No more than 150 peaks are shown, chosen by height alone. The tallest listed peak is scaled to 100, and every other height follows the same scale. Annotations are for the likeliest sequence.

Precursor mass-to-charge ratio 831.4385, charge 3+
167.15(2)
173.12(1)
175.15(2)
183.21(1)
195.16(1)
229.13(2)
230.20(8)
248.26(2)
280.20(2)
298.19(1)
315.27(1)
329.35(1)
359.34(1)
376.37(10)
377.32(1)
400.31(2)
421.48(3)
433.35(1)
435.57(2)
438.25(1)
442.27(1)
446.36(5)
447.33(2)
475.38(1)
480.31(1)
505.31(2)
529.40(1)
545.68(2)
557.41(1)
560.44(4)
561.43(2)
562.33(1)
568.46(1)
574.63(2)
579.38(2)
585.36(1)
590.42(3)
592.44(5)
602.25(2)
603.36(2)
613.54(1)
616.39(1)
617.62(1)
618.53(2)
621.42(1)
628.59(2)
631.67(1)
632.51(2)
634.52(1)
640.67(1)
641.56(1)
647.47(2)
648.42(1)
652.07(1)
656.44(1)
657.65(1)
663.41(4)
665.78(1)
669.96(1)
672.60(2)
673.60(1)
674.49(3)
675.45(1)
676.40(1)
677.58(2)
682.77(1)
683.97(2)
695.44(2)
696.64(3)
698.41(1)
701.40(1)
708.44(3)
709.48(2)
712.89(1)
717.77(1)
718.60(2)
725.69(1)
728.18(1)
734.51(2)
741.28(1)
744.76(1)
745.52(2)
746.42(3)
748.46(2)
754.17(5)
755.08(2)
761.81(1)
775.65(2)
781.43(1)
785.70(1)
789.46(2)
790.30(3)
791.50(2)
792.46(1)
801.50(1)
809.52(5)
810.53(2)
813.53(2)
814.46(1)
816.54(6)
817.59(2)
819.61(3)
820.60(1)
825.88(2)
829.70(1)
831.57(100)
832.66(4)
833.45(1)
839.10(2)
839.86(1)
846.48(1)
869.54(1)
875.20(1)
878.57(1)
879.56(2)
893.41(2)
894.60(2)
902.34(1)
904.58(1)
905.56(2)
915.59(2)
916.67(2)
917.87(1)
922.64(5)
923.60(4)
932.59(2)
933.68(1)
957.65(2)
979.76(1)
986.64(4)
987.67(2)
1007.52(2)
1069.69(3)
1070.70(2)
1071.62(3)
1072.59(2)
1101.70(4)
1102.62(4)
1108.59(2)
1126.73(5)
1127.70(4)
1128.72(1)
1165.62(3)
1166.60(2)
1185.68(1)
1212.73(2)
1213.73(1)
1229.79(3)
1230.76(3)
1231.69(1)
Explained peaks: 175.15 is y1 +R, 446.36 is y4 +ALS, 674.49 is y6 +LD, 745.52 is y7 +A, 816.54 is y8 +A, 915.59 is y9 +V, 986.64 is y10 +A, 1101.70 is y11 +D, 1229.79 is y12 +Q, 683.97 is y13^2+ +H, 480.31 is b2 +(tmt)-SY, 579.38 is b3 +V, 708.44 is b4 +E, 809.52 is b5 +T, 922.64 is b6 +L, 1069.69 is b7 +F, 1126.73 is b8 +G, 696.64 is b10^2+ +HQ, 754.17 is b11^2+ +D, 789.46 is b12^2+ +A, 839.10 is b13^2+ +V, 656.44 is y6-18, 904.58 is b6-18, 447.33 is y4 isotope, 675.45 is y6 isotope, 810.53 is b5 isotope, 817.59 is y8 isotope, 916.67 is y9 isotope, 923.60 is b6 isotope, 987.67 is y10 isotope, 1070.70 is b7 isotope, 1127.70 is b8 isotope, 1230.76 is y12 isotope
First choice: (tmt)-SYVETLFGHQDAVAALDALSR
Confidence: 99%
Monoisotopic mass: 2491.2910 Da; Intensity explained: 24%; Bond coverage: 16 of 20; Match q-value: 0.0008; Precursor neutral mass: 2491.294 Da; Termini: one end was not made by the enzyme; Order taken from the database: S1-Y2, L16-D17, A18-S20

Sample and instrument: The analysed material came from Homo sapiens. The peptides come from proteins digested with trypsin. For these measurements the instrument was Orbitrap Fusion and fragmentation was done by HCD. Expect fragment mass errors of up to 0.5 m/z.